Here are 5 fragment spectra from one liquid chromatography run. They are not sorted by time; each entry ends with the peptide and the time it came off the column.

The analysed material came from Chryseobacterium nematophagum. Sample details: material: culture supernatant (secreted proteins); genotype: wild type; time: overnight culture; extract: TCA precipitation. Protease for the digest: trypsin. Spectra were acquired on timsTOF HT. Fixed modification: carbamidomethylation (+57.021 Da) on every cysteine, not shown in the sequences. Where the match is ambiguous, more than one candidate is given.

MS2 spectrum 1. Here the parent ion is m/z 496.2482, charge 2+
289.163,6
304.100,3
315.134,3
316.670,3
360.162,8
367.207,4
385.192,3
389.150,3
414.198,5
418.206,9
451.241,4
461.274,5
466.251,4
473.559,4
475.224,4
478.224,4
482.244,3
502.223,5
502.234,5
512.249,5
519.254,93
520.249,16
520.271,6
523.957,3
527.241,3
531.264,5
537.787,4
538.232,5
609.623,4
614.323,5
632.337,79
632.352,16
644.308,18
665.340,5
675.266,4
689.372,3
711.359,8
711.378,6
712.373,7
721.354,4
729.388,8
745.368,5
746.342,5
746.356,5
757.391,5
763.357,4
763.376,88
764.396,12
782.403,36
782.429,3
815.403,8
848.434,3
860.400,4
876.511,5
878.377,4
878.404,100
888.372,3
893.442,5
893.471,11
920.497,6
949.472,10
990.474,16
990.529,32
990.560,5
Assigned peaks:
y2 +NR 289.163
y3 +E 418.206
y4 +T 519.254
y5 +I 632.337
y5^2+ 316.670
y6 +M 763.376
y7 +D 878.404
b3 +LDM 360.162
y4-17 502.223
y5-18 614.323
y6-18 745.368
y6-17 746.356
y7-18 860.400
internal MITE 475.224
Peptide call: LDMITENR, probability 0.99
RT: 28.7 min

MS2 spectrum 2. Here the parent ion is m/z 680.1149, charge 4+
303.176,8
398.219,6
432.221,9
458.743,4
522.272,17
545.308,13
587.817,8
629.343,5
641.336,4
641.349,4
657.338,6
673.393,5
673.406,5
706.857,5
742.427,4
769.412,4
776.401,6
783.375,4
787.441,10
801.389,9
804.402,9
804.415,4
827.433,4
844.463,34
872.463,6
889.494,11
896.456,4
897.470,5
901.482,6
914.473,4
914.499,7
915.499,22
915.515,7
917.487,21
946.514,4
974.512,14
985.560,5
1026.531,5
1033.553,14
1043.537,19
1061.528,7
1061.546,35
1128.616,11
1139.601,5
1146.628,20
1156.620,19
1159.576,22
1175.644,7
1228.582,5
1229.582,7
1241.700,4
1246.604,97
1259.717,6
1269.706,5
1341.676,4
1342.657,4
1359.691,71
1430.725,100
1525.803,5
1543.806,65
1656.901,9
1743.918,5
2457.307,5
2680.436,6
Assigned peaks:
y2 +QR 303.176
y3 +E 432.221
y4 +L 545.308
y5 +K 673.393
y6 +N 787.441
y7 +G 844.463
y8 +A 915.499
y10 +DE 1159.576
y11 +S 1246.604
y12 +I 1359.691
y13 +A 1430.725
y14 +L 1543.806
y15 +I 1656.901
y16 +S 1743.918
y16^2+ 872.463
y22 2457.307
b3 +FLH 398.219
b5 +KD 641.336
b6 +Y 804.402
b7 +L 917.487
b8 +G 974.512
b9 +S 1061.546
b10^2+ +I 587.817
y7-17 827.433
y9-18 1026.531
y11-18 1228.582
y11-17 1229.582
y12-18 1341.676
y12-17 1342.657
y13-18^2+ 706.857
y14-18 1525.803
b9-18 1043.537
b9-18^2+ 522.272
b10-18 1156.620
b11-18 1269.706
a7 889.494
a8 946.514
a9 1033.553
Peptide call: FLHKDYLGSILAISDEAGNKLEQR, probability 0.99
RT: 48.8 min

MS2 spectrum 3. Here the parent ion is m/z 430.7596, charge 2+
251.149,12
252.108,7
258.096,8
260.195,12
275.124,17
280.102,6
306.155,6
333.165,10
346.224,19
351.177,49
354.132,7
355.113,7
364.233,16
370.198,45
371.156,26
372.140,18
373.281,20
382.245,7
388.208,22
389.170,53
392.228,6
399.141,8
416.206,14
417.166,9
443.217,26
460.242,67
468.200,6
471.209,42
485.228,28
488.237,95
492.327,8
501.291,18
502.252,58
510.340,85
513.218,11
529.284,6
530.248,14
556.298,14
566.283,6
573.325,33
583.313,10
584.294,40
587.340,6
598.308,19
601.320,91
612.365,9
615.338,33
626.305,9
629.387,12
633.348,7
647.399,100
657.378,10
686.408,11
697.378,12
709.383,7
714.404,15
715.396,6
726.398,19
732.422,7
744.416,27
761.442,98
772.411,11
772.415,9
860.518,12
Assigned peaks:
y2 +LK 260.195
y3 +L 373.281
y4 +H 510.340
y5 +H 647.399
y6 +N 761.442
b3 +VNH 351.177
b4 +H 488.237
b5 +L 601.320
b6 +L 714.404
y4-18 492.327
y6-17 744.416
b3-18 333.165
b4-17 471.209
b5-18 583.313
b5-17 584.294
b6-17 697.378
a4 460.242
a5 573.325
a6 686.408
internal HL 251.149
internal NH 252.108
internal HH 275.124
internal HLL 364.233
internal HHL 388.208
internal NHH 389.170
internal HHLL 501.291
internal NHHL 502.252
Peptide call: VNHHLLK, probability 0.99
RT: 17.5 min

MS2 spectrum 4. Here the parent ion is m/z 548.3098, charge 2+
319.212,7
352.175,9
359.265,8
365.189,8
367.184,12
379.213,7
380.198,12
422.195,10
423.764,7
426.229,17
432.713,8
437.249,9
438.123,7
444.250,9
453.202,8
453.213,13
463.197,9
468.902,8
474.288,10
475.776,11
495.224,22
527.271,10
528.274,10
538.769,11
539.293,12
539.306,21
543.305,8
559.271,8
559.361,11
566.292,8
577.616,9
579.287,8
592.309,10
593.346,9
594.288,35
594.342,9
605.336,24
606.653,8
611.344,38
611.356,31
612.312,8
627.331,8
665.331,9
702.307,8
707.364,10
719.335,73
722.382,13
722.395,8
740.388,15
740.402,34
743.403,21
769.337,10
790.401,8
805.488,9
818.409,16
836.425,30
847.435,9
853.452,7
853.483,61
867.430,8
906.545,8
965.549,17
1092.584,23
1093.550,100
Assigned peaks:
y3 +VIK 359.265
y4 +D 474.288
y5 +H 611.356
y6 +E 740.388
y7 +L 853.483
b7 836.425
y5-18 593.346
y6-18 722.382
b6-18 719.335
b7-18 818.409
p-18^2+ 539.306
internal LEHD 495.224
Peptide call: EILEHDVIK, probability 0.99
RT: 28.8 min

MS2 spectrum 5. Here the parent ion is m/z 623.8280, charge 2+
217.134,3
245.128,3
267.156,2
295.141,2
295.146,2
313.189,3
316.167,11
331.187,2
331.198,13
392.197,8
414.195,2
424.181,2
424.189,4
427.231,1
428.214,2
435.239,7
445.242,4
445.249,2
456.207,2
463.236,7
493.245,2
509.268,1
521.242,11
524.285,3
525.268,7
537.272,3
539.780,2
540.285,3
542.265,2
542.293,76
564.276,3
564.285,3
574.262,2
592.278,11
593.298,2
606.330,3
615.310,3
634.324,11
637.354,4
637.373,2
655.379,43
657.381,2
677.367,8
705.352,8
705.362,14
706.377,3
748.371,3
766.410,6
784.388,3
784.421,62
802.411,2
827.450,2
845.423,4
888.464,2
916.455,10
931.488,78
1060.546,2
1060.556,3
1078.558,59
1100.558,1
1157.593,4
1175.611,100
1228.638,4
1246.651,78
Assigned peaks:
y3 +PSK 331.198
y4 +N 445.242
y5 +P 542.293
y6 +L 655.379
y7 +E 784.421
y8 +F 931.488
y9 +F 1078.558
y9^2+ 539.780
y10 +P 1175.611
b3 +APF 316.167
b4 +F 463.236
b5 +E 592.278
b6 +L 705.362
b7 +P 802.411
b8 +N 916.455
y3-18 313.189
y4-18 427.231
y4-17 428.214
y5-18 524.285
y5-17 525.268
y6-18 637.373
y7-18 766.410
y9-18 1060.546
y10-18 1157.593
b5-18 574.262
a4 435.239
a5 564.285
a6 677.367
a8 888.464
p-17^2+ 615.310
p 1246.651
internal PF-28 217.134
internal PF 245.128
internal FF 295.146
internal PFF 392.197
internal FFE 424.189
internal PFFE 521.242
internal FFEL 537.272
internal PFFEL 634.324
Peptide call: APFFELPNPSK, probability 0.99
RT: 46.3 min